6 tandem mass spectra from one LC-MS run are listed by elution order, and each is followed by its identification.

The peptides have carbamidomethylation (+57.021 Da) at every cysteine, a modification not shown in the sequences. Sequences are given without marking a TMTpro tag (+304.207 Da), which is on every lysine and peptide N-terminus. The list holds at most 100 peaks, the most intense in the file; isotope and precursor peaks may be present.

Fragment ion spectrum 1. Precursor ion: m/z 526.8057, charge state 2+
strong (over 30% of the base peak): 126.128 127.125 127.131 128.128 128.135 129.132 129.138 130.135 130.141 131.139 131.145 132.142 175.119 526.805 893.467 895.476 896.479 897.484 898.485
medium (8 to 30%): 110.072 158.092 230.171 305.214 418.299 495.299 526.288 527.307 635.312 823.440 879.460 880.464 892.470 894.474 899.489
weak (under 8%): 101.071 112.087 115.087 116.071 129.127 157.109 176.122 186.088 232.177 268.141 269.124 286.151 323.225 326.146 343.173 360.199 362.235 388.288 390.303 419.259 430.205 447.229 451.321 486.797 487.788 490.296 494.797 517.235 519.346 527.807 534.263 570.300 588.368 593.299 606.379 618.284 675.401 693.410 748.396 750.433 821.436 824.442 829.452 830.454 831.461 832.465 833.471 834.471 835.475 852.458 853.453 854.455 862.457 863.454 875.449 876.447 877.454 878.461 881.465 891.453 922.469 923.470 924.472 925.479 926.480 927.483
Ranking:
1. ITSSGQR | 0.99
Intensity explained: 70% | Order not fixed by the main ion series: none
Marked peaks:
mz,ion
175.119,y1
360.199,y3
447.229,y4
534.263,y5
635.312,y6
418.299,b1
519.346,b2
606.379,b3
693.410,b4
750.433,b5
157.109,y1-H2O
158.092,y1-NH3
286.151,y2-NH3
343.173,y3-NH3
430.205,y4-NH3
517.235,y5-NH3
618.284,y6-NH3
588.368,b3-H2O
675.401,b4-H2O
390.303,a1
526.805,precursor²⁺
101.071,immonium Q
112.087,immonium R-NH3
305.214,tag ion
126.128,tag reporter
127.125,tag reporter
127.131,tag reporter
128.128,tag reporter
128.135,tag reporter
129.127,tag reporter
129.132,tag reporter
129.138,tag reporter
130.135,tag reporter
130.141,tag reporter
131.139,tag reporter
131.145,tag reporter
132.142,tag reporter
176.122,y1 isotope
527.307,precursor²⁺ isotope
527.807,precursor²⁺ 2nd isotope

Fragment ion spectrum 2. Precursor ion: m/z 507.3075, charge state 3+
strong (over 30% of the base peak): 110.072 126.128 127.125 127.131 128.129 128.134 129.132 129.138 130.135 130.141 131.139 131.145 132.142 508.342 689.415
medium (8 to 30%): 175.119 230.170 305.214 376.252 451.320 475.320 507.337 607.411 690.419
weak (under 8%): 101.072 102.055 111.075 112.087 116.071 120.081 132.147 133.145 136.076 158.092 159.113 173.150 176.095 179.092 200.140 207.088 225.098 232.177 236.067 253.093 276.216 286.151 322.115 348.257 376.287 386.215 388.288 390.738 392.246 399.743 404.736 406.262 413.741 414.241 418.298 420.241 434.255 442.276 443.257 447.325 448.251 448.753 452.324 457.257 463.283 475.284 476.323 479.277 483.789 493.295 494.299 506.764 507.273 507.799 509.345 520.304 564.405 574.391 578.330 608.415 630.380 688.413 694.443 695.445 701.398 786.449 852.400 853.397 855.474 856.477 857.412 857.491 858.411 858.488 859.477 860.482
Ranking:
1. AVVDHSVGK | 0.99
Intensity explained: 82% | Order not fixed by the main ion series: V7-G8
Marked peaks:
mz,ion
451.320,y1
607.411,y3
694.443,y4
376.252,b1
475.320,b2
574.391,b3
689.415,b4
413.741,b5²⁺
457.257,b6²⁺
404.736,b5-H2O²⁺
448.251,b6-H2O²⁺
348.257,a1
447.325,a2
207.088,int(HS-H2O)
225.098,int(HS)
253.093,int(DH)
110.072,immonium H
305.214,tag ion
126.128,tag reporter
127.125,tag reporter
127.131,tag reporter
128.129,tag reporter
128.134,tag reporter
129.132,tag reporter
129.138,tag reporter
130.135,tag reporter
130.141,tag reporter
131.139,tag reporter
131.145,tag reporter
132.142,tag reporter
132.147,tag reporter
133.145,tag reporter
111.075,immonium H isotope
414.241,b5²⁺ isotope
448.753,b6-H2O²⁺ isotope
452.324,y1 isotope
476.323,b2 isotope
608.415,y3 isotope
690.419,b4 isotope
695.445,y4 isotope

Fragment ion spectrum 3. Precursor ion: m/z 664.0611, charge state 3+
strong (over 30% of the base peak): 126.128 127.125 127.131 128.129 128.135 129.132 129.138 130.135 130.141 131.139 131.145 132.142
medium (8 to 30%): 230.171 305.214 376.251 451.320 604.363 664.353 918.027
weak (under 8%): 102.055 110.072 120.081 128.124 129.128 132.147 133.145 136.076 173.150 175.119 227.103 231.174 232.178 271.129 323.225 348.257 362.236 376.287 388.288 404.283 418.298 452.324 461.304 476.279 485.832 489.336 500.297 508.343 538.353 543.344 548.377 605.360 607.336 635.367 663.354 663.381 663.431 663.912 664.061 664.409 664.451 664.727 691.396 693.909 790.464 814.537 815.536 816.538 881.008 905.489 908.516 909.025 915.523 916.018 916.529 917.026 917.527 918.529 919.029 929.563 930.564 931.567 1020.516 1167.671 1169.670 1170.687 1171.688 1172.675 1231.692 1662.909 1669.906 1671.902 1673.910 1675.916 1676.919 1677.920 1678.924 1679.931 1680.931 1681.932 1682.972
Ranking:
1. ALDSVDDKSK | 0.99
Intensity explained: 83% | Protein match: Methyl-CpG-binding domain-containing protein 11 (MBD11, Q9LW00) | Order not fixed by the main ion series: none
Marked peaks:
mz,ion
451.320,y1
538.353,y2
485.832,y3²⁺
543.344,y4²⁺
693.909,y7²⁺
376.251,b1
489.336,b2
604.363,b3
691.396,b4
790.464,b5
905.489,b6
1020.516,b7
348.257,a1
664.061,precursor³⁺
635.367,int(DKS)
305.214,tag ion
126.128,tag reporter
127.125,tag reporter
127.131,tag reporter
128.124,tag reporter
128.129,tag reporter
128.135,tag reporter
129.128,tag reporter
129.132,tag reporter
129.138,tag reporter
130.135,tag reporter
130.141,tag reporter
131.139,tag reporter
131.145,tag reporter
132.142,tag reporter
132.147,tag reporter
133.145,tag reporter
452.324,y1 isotope

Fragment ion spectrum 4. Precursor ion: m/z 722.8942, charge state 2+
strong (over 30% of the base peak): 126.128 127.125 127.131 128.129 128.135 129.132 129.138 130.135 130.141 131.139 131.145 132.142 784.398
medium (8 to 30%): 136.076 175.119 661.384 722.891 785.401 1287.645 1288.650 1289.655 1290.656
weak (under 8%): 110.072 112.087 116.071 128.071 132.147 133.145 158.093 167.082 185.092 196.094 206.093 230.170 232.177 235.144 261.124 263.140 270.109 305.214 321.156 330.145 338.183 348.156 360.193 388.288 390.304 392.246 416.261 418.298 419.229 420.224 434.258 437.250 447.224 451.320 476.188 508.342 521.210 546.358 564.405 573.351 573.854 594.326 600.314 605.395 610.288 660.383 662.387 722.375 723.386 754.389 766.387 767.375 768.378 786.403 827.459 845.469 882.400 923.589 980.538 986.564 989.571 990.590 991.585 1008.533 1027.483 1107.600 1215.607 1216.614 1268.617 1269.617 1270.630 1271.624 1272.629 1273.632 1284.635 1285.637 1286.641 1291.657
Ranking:
1. IQDPSYVYR | 0.99
Intensity explained: 85% | Order not fixed by the main ion series: P4-S5
Marked peaks:
mz,ion
175.119,y1
338.183,y2
437.250,y3
600.314,y4
784.398,y6
1027.483,y8
418.298,b1
546.358,b2
661.384,b3
845.469,b5
1008.533,b6
1107.600,b7
158.093,y1-NH3
321.156,y2-NH3
420.224,y3-NH3
766.387,y6-H2O
767.375,y6-NH3
882.400,y7-NH3
827.459,b5-H2O
390.304,a1
980.538,a6
722.891,precursor²⁺
167.082,int(PS-H2O)
185.092,int(PS)
235.144,int(YV-CO)
263.140,int(YV)
330.145,int(PSY-H2O)
348.156,int(PSY)
447.224,int(PSYV)
610.288,int(PSYVY)
112.087,immonium R-NH3
136.076,immonium Y
305.214,tag ion
126.128,tag reporter
127.125,tag reporter
127.131,tag reporter
128.129,tag reporter
128.135,tag reporter
129.132,tag reporter
129.138,tag reporter
130.135,tag reporter
130.141,tag reporter
131.139,tag reporter
131.145,tag reporter
132.142,tag reporter
132.147,tag reporter
133.145,tag reporter
662.387,b3 isotope
723.386,precursor²⁺ isotope
768.378,y6-NH3 isotope
785.401,y6 isotope
786.403,y6 2nd isotope

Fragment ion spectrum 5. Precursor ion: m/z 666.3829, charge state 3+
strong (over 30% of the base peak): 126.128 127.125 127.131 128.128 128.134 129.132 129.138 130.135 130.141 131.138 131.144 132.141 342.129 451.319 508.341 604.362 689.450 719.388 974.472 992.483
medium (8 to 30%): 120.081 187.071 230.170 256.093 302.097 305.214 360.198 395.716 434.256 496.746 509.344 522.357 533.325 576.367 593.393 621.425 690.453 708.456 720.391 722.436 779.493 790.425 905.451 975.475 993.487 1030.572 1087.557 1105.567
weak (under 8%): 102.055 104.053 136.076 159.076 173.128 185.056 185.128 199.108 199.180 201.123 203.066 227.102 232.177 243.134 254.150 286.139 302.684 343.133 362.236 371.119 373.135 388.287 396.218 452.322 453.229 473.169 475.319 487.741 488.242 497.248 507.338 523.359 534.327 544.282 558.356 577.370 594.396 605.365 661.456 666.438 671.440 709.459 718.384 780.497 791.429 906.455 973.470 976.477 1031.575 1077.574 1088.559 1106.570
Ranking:
1. EVADADSLIASLGK | 0.99
Intensity explained: 75% | Order not fixed by the main ion series: none
Marked peaks:
mz,ion
451.319,y1
508.341,y2
621.425,y3
708.456,y4
779.493,y5
434.256,b1
533.325,b2
604.362,b3
719.388,b4
790.425,b5
905.451,b6
992.483,b7
1105.567,b8
974.472,b7-H2O
1087.557,b8-H2O
576.367,a3
1077.574,a8
159.076,int(AS)
173.128,int(SL-CO)
185.056,int(DS-H2O)
185.128,int(IA)
187.071,int(AD)
201.123,int(SL)
203.066,int(DS)
286.139,int(VAD)
302.097,int(DAD)
373.135,int(ADAD)
102.055,immonium E
305.214,tag ion
126.128,tag reporter
127.125,tag reporter
127.131,tag reporter
128.128,tag reporter
128.134,tag reporter
129.132,tag reporter
129.138,tag reporter
130.135,tag reporter
130.141,tag reporter
131.138,tag reporter
131.144,tag reporter
132.141,tag reporter
452.322,y1 isotope
509.344,y2 isotope
534.327,b2 isotope
577.370,a3 isotope
605.365,b3 isotope
709.459,y4 isotope
720.391,b4 isotope
780.497,y5 isotope
791.429,b5 isotope
906.455,b6 isotope
975.475,b7-H2O isotope
976.477,b7-H2O 2nd isotope
993.487,b7 isotope
1088.559,b8-H2O isotope
1106.570,b8 isotope

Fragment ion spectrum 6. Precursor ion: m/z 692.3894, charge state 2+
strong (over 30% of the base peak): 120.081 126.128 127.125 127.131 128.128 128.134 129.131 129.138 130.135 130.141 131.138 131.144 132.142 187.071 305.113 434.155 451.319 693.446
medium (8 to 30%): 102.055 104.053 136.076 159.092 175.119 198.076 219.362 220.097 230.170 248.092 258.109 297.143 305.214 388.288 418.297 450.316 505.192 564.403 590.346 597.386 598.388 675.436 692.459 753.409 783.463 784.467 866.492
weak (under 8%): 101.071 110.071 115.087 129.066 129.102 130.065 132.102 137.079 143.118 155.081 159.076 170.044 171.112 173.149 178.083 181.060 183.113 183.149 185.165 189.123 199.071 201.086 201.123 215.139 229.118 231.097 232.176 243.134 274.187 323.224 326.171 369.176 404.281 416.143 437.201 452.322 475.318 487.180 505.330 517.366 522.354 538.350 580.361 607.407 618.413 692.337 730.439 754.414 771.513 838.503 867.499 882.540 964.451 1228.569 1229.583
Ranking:
1. LGDYLIESGL | 0.90
Intensity explained: 55% | Protein match: Profilin-2 (PRF2, Q42418) | Order not fixed by the main ion series: I6-S8, G9-L10
Marked peaks:
mz,ion
189.123,y2
418.297,b1
475.318,b2
590.346,b3
753.409,b4
866.492,b5
171.112,y2-H2O
838.503,a5
102.055,immonium E
136.076,immonium Y
305.214,tag ion
126.128,tag reporter
127.125,tag reporter
127.131,tag reporter
128.128,tag reporter
128.134,tag reporter
129.131,tag reporter
129.138,tag reporter
130.135,tag reporter
130.141,tag reporter
131.138,tag reporter
131.144,tag reporter
132.142,tag reporter
137.079,immonium Y isotope
754.414,b4 isotope
867.499,b5 isotope

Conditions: In terms of species, the sample is from Arabidopsis thaliana. Recorded for this sample: material: seedlings; medium: MS solid medium. Proteolytic enzyme: trypsin. The instrument in this experiment was Q Exactive HF; ions were fragmented by HCD.